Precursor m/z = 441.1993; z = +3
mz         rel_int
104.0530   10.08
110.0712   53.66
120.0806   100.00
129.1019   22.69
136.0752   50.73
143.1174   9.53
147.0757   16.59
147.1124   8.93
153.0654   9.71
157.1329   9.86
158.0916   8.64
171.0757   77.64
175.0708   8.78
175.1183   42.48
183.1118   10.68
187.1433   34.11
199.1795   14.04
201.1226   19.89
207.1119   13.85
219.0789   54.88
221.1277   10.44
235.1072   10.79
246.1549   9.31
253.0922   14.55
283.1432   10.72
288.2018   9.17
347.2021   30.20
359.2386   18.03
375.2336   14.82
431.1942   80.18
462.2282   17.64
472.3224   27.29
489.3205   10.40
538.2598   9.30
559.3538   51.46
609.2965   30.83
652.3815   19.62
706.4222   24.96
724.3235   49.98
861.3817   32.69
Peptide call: DMTIHDFDTAR
Match confidence: confident
Modifications: none | Formula: C55H84N16O20S | Calculated monoisotopic mass: 1320.5769 Da | Error: -0.6 ppm | Matched intensity: 51% | Observed mass: 1320.576 Da | Order taken from the database: D1-M2, T3-I4
Explained peaks: immonium M at 104.0530; immonium H at 110.0712; immonium F at 120.0806; y1-NH3+ at 158.0916; y1+ at 175.1183; a2+ at 219.0789; y2+ at 246.1549; internal HD at 253.0922; y3+ at 347.2021; y7++ at 431.1942; y4+ at 462.2282; y9++ at 538.2598; y5+ at 609.2965; y6+ at 724.3235; y7+ at 861.3817

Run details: Conditions of this sample: organism: Homo sapiens; material: ancient dental calculus; protein fraction: insoluble (GuHCl). Proteins were digested with trypsin.